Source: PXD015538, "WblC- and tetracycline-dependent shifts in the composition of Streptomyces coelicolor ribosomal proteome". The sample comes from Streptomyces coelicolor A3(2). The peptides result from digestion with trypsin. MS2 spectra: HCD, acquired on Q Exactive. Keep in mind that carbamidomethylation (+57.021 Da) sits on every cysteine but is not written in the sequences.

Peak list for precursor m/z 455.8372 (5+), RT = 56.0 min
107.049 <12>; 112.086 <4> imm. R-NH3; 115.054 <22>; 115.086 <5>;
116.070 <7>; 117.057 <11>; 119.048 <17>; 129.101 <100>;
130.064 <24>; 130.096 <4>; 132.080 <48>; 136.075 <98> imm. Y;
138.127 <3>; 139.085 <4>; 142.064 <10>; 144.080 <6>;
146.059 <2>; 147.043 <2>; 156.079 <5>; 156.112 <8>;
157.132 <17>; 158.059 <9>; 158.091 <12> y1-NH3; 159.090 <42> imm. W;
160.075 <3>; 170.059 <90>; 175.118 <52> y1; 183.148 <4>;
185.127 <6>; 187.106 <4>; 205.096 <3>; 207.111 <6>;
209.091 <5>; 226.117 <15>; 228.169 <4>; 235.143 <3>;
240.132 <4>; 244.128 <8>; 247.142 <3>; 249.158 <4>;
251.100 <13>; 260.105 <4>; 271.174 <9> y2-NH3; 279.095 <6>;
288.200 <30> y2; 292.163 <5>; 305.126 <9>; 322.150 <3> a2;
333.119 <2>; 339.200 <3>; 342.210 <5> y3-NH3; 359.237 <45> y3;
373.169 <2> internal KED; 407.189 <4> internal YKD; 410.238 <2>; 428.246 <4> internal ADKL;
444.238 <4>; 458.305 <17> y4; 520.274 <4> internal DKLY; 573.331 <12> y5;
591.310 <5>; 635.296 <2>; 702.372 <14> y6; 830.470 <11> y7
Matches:
#1 WYADKLYKDYVKEDVAIR	90%
Mods: none
Elemental formula: C107H159N25O30
Precursor error: -8.3 ppm
Share of listed intensity explained: 41%
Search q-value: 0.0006
Protein's organism: Streptomyces coelicolor
Measured neutral mass: 2274.150 Da
Order taken from the database: W1-V11